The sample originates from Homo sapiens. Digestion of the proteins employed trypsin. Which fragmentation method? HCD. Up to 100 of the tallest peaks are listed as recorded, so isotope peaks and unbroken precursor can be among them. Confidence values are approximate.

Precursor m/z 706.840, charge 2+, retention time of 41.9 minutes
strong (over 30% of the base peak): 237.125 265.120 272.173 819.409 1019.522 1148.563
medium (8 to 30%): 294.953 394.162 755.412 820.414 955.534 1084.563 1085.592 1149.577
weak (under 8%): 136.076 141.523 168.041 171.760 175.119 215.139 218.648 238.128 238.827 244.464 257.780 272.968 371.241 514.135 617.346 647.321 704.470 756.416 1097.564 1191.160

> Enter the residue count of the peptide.
A total of 12 residues.

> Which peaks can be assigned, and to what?
136.076: imm Y, 175.119: y1, 237.125: a2, 238.128: a2 M+1, 265.120: b2, 272.173: y2, 371.241: y3, 394.162: b3, 617.346: y5, 755.412: y7-CH4SO, 756.416: y7-CH4SO M+1, 819.409: y7, 820.414: y7 M+1, 1019.522: y9, 1084.563: y10-CH4SO, 1148.563: y10

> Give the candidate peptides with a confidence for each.
TYESLSDM[+15.9949]VVPR
Confidence: 0.99
Alternatives: n/a

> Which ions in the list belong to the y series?
y1, y2, y3, y5, y7, y9 and y10.

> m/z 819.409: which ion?
m/z 819.409 is y7: the last 7 residues (SDMVVPR), charge 1+.

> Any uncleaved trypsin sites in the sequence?
No, none.

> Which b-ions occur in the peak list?
b2 and b3.